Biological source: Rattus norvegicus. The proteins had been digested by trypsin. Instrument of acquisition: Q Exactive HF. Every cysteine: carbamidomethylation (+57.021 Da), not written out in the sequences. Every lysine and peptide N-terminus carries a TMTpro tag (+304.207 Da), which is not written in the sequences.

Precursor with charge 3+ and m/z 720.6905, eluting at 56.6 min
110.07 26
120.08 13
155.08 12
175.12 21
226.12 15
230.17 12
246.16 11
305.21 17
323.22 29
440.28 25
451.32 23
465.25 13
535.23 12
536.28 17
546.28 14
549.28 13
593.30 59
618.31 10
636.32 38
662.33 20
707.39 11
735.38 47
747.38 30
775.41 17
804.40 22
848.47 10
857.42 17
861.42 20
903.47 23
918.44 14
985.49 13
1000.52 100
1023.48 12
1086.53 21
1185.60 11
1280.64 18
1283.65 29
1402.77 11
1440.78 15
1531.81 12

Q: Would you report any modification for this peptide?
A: No, none to report.

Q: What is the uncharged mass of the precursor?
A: Subtract 1.00728 from the m/z and multiply the result by 3: 2159.050 Da.

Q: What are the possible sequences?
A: {"CAGPGGGGGGGAPGALWTEAR": "99%"}

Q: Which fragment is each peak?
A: 155.08 internal-GP | 175.12 y1 | 226.12 internal-AGP | 246.16 y2 | 305.21 tag ion | 465.25 b1 | 536.28 b2 | 593.30 b3 | 662.33 y5 | 747.38 b5 | 775.41 y6 | 804.40 b6 | 861.42 b7 | 903.47 y8 | 918.44 b8 | 1000.52 y9 | 1185.60 y12